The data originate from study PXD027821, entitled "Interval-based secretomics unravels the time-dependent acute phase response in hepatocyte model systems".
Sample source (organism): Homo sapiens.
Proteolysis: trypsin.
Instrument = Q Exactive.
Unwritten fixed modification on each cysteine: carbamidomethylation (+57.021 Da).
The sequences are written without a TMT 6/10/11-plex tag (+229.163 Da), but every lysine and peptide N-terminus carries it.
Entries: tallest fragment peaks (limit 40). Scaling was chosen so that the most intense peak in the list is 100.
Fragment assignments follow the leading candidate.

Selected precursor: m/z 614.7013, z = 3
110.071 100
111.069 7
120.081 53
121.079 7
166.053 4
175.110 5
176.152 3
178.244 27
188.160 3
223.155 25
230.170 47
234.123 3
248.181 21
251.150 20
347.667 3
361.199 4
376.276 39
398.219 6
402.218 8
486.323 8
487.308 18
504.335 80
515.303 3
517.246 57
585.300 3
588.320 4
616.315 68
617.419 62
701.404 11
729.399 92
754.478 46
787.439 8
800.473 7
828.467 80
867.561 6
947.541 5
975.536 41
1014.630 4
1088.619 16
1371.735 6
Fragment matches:
376.276 → y1
504.335 → y2
617.419 → y3
754.478 → y4
867.561 → y5
1014.630 → y6
402.218 → b2
517.246 → b3
616.315 → b4
729.399 → b5
828.467 → b6
975.536 → b7
1088.619 → b8
486.323 → y2-H2O
487.308 → y2-NH3
588.320 → a4
701.404 → a5
800.473 → a6
947.541 → a7
223.155 → int LH-CO
251.150 → int LH
398.219 → int FLH
110.071 → H immonium
120.081 → F immonium
230.170 → tag ion
ID: GDDVIVFLHIQK, near certain
Theoretical neutral mass: 1841.0817 Da | Mass error: +0.2 ppm | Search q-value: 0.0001 | Source protein: Heparan-sulfate 6-O-sulfotransferase 1 (HS6ST1, O60243) | Residues: 85-96 | Measured neutral mass: 1841.082 Da | Residues whose order the peaks leave open: G1-D2